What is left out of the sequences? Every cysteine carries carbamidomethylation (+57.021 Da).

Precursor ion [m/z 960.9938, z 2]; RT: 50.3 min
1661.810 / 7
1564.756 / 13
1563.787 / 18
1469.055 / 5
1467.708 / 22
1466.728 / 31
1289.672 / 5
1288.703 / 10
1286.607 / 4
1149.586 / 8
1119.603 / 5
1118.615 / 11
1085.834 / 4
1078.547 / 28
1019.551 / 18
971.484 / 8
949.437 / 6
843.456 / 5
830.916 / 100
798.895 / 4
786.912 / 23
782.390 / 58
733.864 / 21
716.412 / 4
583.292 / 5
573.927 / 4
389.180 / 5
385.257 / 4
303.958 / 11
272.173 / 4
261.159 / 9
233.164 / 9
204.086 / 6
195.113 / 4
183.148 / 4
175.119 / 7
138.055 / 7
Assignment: FLPPPGYAPCHEAVLPR (99%)
Elemental formula: C90H133N23O22S
Calculated mass: 1919.9716 Da
Cleavages seen: 8 of 16
Source protein: Ryanodine receptor 1 (Ryr1, E9PZQ0)
Residues: 803-819
Species: Mus musculus
Stretches of unproven order: F1-L2, P5-Y7, P9-V14
Identified fragments:
830.916	y15^2
782.390	y14^2
1466.728	y13
1078.547	y9
733.864	y13^2
1563.787	y14
261.159	b2
233.164	a2
1149.586	y10
175.119	y1
843.456	b8
583.292	internal PPPGYA
389.180	internal PGYA
385.257	y3
195.113	internal PP
272.173	y2

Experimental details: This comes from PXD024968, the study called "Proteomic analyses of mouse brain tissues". Organism: Mus musculus. The study examines brain proteome changes in a creatine transporter (Slc6a8) knockout mouse model of creatine transporter deficiency and the effect of intranasal dodecyl creatine ester treatment. Label-free proteomics was done on cortex, hippocampus, cerebellum, brain stem and muscle from wild-type, vehicle-treated knockout and treated knockout mice (8 per group). This run set holds vehicle-treated knockout and wild-type mice. The digesting enzyme was trypsin. MS2 spectra: HCD, acquired on Q Exactive HF.